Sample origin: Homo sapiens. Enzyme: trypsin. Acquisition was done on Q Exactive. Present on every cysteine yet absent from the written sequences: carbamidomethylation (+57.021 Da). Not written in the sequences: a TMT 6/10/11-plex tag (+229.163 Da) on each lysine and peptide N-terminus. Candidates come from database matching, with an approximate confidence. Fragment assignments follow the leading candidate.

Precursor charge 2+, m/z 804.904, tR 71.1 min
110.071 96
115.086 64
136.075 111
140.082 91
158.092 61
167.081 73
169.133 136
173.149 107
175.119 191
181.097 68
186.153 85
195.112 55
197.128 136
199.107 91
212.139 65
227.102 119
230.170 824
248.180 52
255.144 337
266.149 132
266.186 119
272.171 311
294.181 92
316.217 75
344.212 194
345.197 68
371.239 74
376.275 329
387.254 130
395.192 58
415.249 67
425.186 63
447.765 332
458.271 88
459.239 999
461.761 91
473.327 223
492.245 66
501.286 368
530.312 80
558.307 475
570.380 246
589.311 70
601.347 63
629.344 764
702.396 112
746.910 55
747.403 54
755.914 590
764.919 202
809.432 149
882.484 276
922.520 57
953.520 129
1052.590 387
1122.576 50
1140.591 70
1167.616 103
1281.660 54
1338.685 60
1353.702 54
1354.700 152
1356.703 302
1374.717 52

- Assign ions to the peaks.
  175.119: y1 +R
272.171: y2 +P
371.239: y3 +V
458.271: y4 +S
589.311: y5 +M
702.396: y6 +L
344.212: b1 +N
459.239: b2 +D
558.307: b3 +V
629.344: b4 +A
158.092: y1-NH3
255.144: y2-NH3
882.484: y8-H3PO4
953.520: y9-H3PO4
1052.590: y10-H3PO4
1167.616: y11-H3PO4
809.432: b6-H3PO4
922.520: b7-H3PO4
1140.591: b9-H3PO4
316.217: a1
530.312: a3
601.347: a4
755.914: parent-H3PO4++
169.133: internal VP-CO
197.128: internal VP
230.170: intact tag

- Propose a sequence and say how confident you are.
    NDVAPT[Phospho]LMSVPR	confident

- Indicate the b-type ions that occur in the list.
  b1, b2, b3 and b4.

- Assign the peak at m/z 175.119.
  What appears at m/z 175.119 is y1, namely the last residue (R), charge 1+.